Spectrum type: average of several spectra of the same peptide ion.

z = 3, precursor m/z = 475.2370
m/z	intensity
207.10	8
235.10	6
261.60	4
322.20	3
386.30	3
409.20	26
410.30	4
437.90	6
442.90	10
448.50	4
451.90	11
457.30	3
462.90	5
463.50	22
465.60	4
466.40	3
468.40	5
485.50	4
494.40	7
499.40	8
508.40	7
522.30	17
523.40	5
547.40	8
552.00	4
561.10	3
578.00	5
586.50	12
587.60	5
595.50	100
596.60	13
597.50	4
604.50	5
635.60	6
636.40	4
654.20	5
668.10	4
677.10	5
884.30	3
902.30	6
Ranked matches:
#1 AYSNHTDIISFR [99%]
PTMs: none
Elemental formula: C63H94N18O20
Explained intensity: 59%
Backbone bonds with an ion: 3 of 11
Organism: Rattus norvegicus
Order taken from the database: A1-Y2, S3-I8, S10-R12
Peaks accounted for:
207.10	8	a2
235.10	6	b2
261.60	4	y4²⁺
322.20	3	?
386.30	3	?
409.20	26	y3
410.30	4	y3 13C
437.90	6	?
442.90	10	b8-H2O²⁺
448.50	4	?
451.90	11	b8²⁺ or y11³⁺
457.30	3	?
462.90	5	?
463.50	22	?
465.60	4	?
466.40	3	?
468.40	5	?
485.50	4	?
494.40	7	?
499.40	8	?
508.40	7	b9²⁺
522.30	17	y4
523.40	5	y4 13C
547.40	8	?
552.00	4	?
561.10	3	?
578.00	5	?
586.50	12	y10-H2O²⁺
587.60	5	?
595.50	100	y10²⁺
596.60	13	?
597.50	4	?
604.50	5	?
635.60	6	?
636.40	4	?
654.20	5	?
668.10	4	?
677.10	5	?
884.30	3	?
902.30	6	b8

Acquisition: Sampled organism(s): Rattus norvegicus. Fragmentation by CID. Expect fragment mass errors of up to 0.5 m/z.